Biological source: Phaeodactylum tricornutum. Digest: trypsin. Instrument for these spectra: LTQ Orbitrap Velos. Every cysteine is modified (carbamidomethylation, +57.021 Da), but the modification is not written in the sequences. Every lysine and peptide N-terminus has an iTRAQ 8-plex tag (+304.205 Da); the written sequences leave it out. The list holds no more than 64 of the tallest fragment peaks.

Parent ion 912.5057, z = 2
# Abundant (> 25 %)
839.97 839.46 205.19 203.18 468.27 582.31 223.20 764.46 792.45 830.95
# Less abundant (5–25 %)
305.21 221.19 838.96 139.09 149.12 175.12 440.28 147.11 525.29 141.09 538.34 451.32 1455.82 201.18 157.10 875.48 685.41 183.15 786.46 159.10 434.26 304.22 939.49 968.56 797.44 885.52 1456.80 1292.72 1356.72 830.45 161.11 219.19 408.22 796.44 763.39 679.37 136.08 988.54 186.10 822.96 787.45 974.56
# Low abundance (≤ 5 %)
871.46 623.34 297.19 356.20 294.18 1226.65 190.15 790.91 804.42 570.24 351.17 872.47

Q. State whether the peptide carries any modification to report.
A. Yes, the following: oxidation on M6.

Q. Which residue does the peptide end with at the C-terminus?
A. Residue: lysine (K).

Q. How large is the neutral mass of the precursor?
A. 1822.997 Da, the result of (m/z minus 1.00728) times 2.

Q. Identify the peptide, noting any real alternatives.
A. YGGPIM[Oxidation]VTFSK - confident

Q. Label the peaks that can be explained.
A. 468.27 is b1, 582.31 is b3, 792.45 is b5, 440.28 is a1, 525.29 is b2, 538.34 is y2, 451.32 is y1, 875.48 is b6-CH4SO, 685.41 is y3, 786.46 is y4, 434.26 is y5-H2O²⁺, 939.49 is b6, 968.56 is y6-CH4SO, 885.52 is y5, 1356.72 is y10, 679.37 is b4, 136.08 is imm(Y), 974.56 is b7-CH4SO

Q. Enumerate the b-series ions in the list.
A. b1, b2, b3, b4, b5 and b6.

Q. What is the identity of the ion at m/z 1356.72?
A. That peak, m/z 1356.72, is y10: the last 10 residues (GGPIMVTFSK), charge 1+.

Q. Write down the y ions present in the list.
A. y1, y2, y3, y4, y5 and y10.

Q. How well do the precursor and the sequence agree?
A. Calc. m/z 912.5129, error -7.9 ppm.